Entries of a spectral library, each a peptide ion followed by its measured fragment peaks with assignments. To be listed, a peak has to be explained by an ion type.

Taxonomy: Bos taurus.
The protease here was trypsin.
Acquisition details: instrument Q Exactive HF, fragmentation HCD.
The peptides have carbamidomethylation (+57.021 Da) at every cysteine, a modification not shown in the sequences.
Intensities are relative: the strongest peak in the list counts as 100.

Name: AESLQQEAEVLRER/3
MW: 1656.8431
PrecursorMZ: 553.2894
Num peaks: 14
173.092 28 a2
173.129 11 int SL-CO
175.119 13 y1
201.087 21 b2
201.123 8 int SL
436.749 9 y7++
501.274 8 y8++
556.789 8 y9-NH3++
565.301 21 y9++
620.326 9 y10-H2O++
620.818 19 y10-NH3++
629.333 25 y10++
685.871 14 y11++
729.389 100 y12++
Estimated probability: 99%

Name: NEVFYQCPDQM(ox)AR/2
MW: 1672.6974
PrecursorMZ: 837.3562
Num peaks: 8
216.098 25 a2
244.093 100 b2
343.162 89 b3
733.338 36 y6
893.364 60 y7
1021.413 26 y8
1184.490 52 y9
1331.526 36 y10
Estimated probability: 99%

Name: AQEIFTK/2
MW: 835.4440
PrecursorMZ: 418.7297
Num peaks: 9
147.113 100 y1
183.077 23 b2-NH3
200.103 26 b2
248.162 30 y2
374.207 14 y6-H2O++
395.230 28 y3
508.316 12 y4
637.358 55 y5
748.391 28 y6-NH3
Estimated probability: 99%